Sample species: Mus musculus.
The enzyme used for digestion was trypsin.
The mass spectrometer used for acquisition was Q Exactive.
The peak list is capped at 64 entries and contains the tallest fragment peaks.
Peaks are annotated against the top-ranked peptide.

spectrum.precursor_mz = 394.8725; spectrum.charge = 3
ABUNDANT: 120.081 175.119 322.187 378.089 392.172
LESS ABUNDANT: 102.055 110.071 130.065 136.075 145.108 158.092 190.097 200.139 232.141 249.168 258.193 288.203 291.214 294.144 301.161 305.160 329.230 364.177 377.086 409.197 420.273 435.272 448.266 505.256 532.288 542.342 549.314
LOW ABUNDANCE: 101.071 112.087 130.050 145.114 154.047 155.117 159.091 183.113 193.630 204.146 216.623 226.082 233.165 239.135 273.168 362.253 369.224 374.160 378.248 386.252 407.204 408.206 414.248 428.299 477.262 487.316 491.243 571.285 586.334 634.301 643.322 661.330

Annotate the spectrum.
y1 (175.119), y2 (322.187), y3 (435.272), y4 (549.314), b1 (232.141), b2 (392.172), b3 (505.256), b4 (634.301), y1-NH3 (158.092), y2-NH3 (305.160), y4-NH3 (532.288), y5-NH3 (661.330), b2-H2O (374.160), a1 (204.146), a2 (364.177), a3 (477.262), immonium E (102.055), immonium R-NH3 (112.087), immonium F (120.081), whole tag (145.108)

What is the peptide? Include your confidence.
[iTRAQ4plex]-SC[Carbamidomethyl]IENIFR
Confidence: very strong, 99%

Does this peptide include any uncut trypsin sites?
Zero.